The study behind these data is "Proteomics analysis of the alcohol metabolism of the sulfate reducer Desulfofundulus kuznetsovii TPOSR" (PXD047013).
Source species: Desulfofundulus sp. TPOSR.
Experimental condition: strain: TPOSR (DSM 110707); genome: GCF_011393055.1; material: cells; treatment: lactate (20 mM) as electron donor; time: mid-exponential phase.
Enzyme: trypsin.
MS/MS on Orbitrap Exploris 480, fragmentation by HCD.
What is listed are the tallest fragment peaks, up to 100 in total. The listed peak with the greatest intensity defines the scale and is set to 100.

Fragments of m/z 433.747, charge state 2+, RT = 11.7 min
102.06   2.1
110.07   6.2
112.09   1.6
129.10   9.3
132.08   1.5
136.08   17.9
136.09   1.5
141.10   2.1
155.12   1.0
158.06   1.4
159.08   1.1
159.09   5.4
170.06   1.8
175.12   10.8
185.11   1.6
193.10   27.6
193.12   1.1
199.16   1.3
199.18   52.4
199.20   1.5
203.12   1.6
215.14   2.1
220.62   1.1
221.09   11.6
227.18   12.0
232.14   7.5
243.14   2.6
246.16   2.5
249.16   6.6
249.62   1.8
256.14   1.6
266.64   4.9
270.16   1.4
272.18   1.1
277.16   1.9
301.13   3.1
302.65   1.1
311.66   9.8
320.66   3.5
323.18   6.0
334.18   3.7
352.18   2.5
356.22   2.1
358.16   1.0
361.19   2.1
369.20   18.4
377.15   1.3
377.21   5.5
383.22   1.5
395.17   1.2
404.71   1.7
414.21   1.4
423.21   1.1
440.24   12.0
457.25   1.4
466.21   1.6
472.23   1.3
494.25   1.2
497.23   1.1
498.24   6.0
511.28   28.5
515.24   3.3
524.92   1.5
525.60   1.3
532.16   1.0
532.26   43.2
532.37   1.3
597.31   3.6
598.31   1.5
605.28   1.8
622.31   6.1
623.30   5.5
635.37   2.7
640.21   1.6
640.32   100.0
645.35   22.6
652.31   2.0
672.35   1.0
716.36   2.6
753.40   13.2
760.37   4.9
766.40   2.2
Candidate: LLEAHQR (confidence 95%)
Matched intensity: 50%
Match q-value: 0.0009
Source protein: Cobaltochelatase CobN subunit (SAMN02745219_01178, A0A1M6EFF2)
Position in protein: 1227-1233
Neutral mass: 865.479 Da
Order not fixed by the main ion series: H5-Q6
Matched peaks: 175.12 y1 | 440.24 y3 | 511.28 y4 | 256.14 y4++ | 640.32 y5 | 320.66 y5++ | 753.40 y6 | 377.21 y6++ | 227.18 b2 | 356.22 b3 | 423.21 y3-NH3 | 494.25 y4-NH3 | 622.31 y5-H2O | 311.66 y5-H2O++ | 199.18 a2 | 215.14 internal LE-CO | 243.14 internal LE | 466.21 internal EAHQ | 102.06 imm E | 110.07 imm H | 112.09 imm R-NH3